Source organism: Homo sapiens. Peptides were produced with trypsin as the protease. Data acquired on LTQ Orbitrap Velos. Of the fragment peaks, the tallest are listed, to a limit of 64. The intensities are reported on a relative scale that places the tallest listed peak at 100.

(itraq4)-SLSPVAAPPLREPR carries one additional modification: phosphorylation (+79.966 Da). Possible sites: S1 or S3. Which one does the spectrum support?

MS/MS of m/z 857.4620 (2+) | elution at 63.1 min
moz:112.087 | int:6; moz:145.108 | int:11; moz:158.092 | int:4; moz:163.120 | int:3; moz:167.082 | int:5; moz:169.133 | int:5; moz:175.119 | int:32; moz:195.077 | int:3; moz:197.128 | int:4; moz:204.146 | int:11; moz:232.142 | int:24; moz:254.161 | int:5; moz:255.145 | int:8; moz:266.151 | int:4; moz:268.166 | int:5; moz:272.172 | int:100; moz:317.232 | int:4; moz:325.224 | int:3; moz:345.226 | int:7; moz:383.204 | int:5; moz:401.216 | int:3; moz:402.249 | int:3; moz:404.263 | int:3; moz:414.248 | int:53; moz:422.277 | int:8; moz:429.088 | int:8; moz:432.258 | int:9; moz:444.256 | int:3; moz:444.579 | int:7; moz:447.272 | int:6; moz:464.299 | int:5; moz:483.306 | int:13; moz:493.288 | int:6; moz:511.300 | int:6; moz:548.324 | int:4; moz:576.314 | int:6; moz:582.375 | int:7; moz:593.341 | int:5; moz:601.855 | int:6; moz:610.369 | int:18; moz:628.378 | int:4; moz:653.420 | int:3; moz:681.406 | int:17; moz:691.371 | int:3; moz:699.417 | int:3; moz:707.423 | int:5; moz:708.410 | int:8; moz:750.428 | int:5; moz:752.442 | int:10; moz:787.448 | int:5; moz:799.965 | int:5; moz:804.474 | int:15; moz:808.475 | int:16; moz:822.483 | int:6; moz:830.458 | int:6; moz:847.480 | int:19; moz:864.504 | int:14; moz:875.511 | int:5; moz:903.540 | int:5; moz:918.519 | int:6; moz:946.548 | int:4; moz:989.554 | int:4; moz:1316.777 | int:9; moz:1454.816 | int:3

Modified at S3: (itraq4)-SLS(ph)PVAAPPLREPR. Modification at S3 explains b1 at 232.142 and b2 at 345.226; modification at S1 does not.

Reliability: 0.99
Labelled peaks:
* 272.172 = y2
* 414.248 = b3-H3PO4
* 175.119 = y1
* 232.142 = b1
* 847.480 = y7-NH3
* 610.369 = b5-H3PO4
* 681.406 = b6-H3PO4
* 808.475 = prec-H3PO4++
* 864.504 = y7
* 145.108 = intact tag
* 204.146 = a1
* 752.442 = b7-H3PO4
* 255.145 = y2-NH3
* 345.226 = b2
* 112.087 = immonium R-NH3
* 601.855 = y11++
* 511.300 = b4-H3PO4
* 918.519 = y8-NH3
* 268.166 = internal PVA
* 383.204 = y3-H2O
* 593.341 = y11-NH3++
* 464.299 = internal PPLR
* 169.133 = internal PV-CO
* 254.161 = y2-H2O
* 750.428 = y6-NH3
* 317.232 = a2
* 197.128 = internal PV
* 946.548 = b9-H3PO4
* 989.554 = y9-NH3
* 158.092 = y1-NH3
* 266.151 = internal APP
* 401.216 = y3